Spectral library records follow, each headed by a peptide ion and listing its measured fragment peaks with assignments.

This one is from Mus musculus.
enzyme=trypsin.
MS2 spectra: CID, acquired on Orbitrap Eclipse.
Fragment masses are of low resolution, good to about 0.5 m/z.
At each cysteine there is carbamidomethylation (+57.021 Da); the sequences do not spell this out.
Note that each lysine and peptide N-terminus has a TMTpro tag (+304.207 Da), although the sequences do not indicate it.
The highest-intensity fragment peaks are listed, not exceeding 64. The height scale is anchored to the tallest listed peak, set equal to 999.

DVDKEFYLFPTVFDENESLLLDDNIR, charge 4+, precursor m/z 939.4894
1) 883.9[999] b9^2+
2) 900.2[334]
3) 1194.9[254]
4) 1004.7[250]
5) 810.5[200]
6) 632.4[185] y5
7) 1032.3[167] b12^2+
8) 809.9[162] b8^2+
9) 745.4[159] y6
10) 858.5[147] y7
11) 753.8[133] b7^2+
12) 960.7[133]
13) 1042.3[123]
14) 746.5[101]
15) 1106.0[92] b13^2+
16) 1023.9[91]
17) 633.3[86] y5 isotope
18) 859.5[80] y7 isotope
19) 1033.2[78]
20) 923.4[70]
21) 682.7[70]
22) 1058.5[63] y9
23) 1227.8[60] b15^2+
24) 672.0[48] b6^2+
25) 967.0[45]
26) 517.4[43] y4
27) 811.2[42]
28) 971.6[41] y8
29) 1059.6[41] y9 isotope
30) 1023.0[41]
31) 885.0[38]
32) 983.0[35]
33) 1163.7[33]
34) 901.0[32]
35) 972.7[32] y8 isotope
36) 1393.8[31]
37) 1285.2[30]
38) 1080.7[27]
39) 598.6[26] b5^2+
40) 961.6[25]
41) 1114.4[23]
42) 402.4[23] y3
43) 1228.5[22]
44) 1115.5[22]
45) 1245.4[22]
46) 955.3[21]
47) 996.1[20]
48) 914.2[20]
49) 634.3[19]
50) 1157.1[19]
51) 1384.2[19]
52) 1506.1[18]
53) 917.2[18]
54) 1188.8[18]
55) 885.8[17]
56) 1392.9[17]
57) 1262.5[17]
58) 1002.4[16]
59) 875.0[16]
60) 915.2[16]
61) 998.5[16]
62) 860.5[16]
63) 635.2[15]
64) 1001.4[15]
Estimated confidence: very high